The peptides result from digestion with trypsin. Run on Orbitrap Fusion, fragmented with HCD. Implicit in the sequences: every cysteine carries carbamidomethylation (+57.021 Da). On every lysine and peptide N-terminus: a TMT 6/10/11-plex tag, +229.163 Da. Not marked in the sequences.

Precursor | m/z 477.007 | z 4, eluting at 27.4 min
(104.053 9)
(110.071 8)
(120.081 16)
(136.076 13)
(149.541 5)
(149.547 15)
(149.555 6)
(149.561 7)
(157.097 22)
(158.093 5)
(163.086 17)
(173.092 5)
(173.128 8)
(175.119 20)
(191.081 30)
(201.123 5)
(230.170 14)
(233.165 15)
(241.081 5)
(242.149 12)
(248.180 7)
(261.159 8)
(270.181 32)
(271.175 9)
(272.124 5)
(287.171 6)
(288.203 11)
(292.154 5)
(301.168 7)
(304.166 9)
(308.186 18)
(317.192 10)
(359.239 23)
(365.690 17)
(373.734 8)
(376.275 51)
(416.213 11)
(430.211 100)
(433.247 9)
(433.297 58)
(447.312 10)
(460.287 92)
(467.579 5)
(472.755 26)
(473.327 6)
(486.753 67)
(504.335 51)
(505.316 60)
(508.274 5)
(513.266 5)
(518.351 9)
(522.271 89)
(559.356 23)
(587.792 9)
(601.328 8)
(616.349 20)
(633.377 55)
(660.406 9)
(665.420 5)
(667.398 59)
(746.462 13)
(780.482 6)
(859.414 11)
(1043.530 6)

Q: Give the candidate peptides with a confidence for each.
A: FSHEEIAMATVTALR [very high]

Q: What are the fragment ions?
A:
m/z 430.211: b5++
m/z 460.287: y4
m/z 522.271: b7++
m/z 486.753: b6++
m/z 472.755: parent-NH3++++
m/z 359.239: y3
m/z 559.356: y5
m/z 175.119: y1
m/z 365.690: b4++
m/z 120.081: immonium F
m/z 230.170: tag ion
m/z 859.414: b5
m/z 288.203: y2
m/z 660.406: y6
m/z 587.792: b8++
m/z 104.053: immonium M
m/z 271.175: y2-NH3
m/z 110.071: immonium H
m/z 173.128: int. TV-CO
m/z 601.328: b3
m/z 301.168: b3++
m/z 1043.530: b7
m/z 173.092: int. AT
m/z 513.266: b7-H2O++
m/z 158.093: y1-NH3
m/z 201.123: int. TV

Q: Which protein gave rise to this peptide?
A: Fructose-bisphosphate aldolase A (ALDOA, P04075), residues 244 to 258.